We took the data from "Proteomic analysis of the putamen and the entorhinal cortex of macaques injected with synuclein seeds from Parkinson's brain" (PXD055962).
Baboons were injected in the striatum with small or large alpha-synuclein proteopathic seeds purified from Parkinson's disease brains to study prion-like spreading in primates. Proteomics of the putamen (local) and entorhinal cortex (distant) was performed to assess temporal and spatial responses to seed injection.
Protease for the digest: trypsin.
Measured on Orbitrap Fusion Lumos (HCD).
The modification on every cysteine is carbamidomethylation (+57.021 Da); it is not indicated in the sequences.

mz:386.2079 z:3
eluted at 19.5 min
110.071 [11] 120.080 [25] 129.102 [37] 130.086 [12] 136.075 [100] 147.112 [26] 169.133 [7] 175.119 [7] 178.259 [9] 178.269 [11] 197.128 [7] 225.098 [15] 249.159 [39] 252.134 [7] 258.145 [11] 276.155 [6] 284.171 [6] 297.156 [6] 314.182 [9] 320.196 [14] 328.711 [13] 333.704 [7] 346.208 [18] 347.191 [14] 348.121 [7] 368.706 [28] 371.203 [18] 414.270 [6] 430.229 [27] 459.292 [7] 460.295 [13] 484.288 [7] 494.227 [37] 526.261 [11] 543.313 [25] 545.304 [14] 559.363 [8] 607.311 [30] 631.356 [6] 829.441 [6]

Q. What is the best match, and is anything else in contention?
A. KGQPDFISHK
Probability: 0.99
Alternatives: nothing close

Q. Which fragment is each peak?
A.
- 110.071: Imm-H
- 120.080: Imm-F
- 129.102: y1-H2O
- 130.086: y1-NH3
- 147.112: y1
- 284.171: y2
- 297.156: b3-NH3
- 314.182: b3
- 371.203: y3
- 484.288: y4
- 526.261: b5
- 631.356: y5

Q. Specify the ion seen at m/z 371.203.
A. Peak m/z 371.203 -> y3: the last 3 residues (SHK), charge 1+.